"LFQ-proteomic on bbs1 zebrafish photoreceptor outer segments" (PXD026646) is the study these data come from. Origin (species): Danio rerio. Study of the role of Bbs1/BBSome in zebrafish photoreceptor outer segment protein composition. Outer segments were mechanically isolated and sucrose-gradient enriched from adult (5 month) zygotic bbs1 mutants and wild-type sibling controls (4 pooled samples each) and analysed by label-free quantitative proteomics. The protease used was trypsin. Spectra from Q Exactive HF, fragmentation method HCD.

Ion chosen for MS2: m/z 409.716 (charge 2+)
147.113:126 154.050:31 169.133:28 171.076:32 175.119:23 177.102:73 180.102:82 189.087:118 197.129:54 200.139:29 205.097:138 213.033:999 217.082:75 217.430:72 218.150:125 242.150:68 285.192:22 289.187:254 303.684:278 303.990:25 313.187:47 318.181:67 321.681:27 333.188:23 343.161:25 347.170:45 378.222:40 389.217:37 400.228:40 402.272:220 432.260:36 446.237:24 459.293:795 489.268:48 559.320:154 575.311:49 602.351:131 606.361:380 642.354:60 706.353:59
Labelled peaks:
m/z 147.11: y1
m/z 489.27: y4
m/z 602.35: y5
m/z 217.08: b2
m/z 189.09: a2
Ranking:
- SELDNLK: about even, 60%
- SEIENVK: less likely, 30%
More than one sequence is compatible with the scan.
Precursor neutral mass: 817.417 Da